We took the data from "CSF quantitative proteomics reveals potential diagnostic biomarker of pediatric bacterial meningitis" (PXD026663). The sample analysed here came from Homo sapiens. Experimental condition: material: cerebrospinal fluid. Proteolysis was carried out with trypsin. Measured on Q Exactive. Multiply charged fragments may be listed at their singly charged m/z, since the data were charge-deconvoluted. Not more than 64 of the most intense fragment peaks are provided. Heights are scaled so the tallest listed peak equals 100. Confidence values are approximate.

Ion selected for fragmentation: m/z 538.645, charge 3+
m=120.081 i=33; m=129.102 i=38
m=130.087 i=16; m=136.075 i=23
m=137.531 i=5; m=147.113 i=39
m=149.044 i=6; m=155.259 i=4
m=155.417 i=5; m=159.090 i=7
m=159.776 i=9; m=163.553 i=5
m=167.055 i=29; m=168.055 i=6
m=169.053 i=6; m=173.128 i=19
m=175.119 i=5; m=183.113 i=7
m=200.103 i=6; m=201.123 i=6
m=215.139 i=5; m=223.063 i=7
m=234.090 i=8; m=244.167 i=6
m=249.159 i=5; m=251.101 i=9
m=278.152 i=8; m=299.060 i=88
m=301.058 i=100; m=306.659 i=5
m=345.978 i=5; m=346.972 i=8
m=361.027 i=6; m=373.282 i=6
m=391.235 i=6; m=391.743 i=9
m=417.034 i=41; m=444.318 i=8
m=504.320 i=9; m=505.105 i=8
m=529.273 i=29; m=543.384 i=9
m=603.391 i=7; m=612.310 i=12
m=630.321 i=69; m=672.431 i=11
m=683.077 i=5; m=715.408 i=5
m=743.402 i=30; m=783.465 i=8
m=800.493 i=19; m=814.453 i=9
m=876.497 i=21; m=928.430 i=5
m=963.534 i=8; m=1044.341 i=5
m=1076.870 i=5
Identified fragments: 147.11 = y1, 373.28 = y3, 444.32 = y4, 543.38 = y5, 672.43 = y6, 800.49 = y7, 529.27 = b4, 630.32 = b5, 743.40 = b6, 814.45 = b7, 129.10 = y1-18, 130.09 = y1-17, 783.47 = y7-17, 391.74 = y7-18^2, 612.31 = b5-18, 306.66 = b5-18^2, 715.41 = a6
Match: [+57.0215]-SRLDTLAQEVALLK - low, 60%; or SRLD[+57.0215]TLAQEVALLK - very low, 10%; or another sequence or form - very low, 30%
Neutral mass: 1612.913 Da